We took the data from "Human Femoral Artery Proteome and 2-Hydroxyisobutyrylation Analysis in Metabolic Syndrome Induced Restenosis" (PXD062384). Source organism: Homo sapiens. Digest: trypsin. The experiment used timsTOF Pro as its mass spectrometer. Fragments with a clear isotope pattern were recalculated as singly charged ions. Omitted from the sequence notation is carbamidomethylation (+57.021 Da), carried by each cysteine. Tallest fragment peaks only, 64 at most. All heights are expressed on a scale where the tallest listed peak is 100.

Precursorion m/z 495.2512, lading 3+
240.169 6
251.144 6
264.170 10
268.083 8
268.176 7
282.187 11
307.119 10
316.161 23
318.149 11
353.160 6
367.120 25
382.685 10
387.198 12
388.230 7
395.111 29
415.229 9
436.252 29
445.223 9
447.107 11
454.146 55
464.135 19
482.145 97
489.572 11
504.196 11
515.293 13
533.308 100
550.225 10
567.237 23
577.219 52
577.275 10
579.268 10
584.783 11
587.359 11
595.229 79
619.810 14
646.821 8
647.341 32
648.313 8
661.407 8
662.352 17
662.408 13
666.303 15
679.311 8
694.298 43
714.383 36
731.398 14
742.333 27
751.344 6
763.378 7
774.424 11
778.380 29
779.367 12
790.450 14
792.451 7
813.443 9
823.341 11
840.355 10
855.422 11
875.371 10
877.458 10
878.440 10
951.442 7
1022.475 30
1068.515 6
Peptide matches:
1. CN(-nh3)HSLVEKPFAAK: 75%
Measured neutral mass: 1482.732 Da
Explained peaks: a3 (367.120) | b3 (395.111) | y4 (436.252) | b4-18 (464.135) | b4 (482.145) | prec-17^3 (489.572) | y5 (533.308) | a5 (567.237) | b5-18 (577.219) | b5 (595.229) | y6 (661.407) | y12^2 (662.352) | a6 (666.303) | b6 (694.298) | y7 (790.450) | b7 (823.341) | b8 (951.442)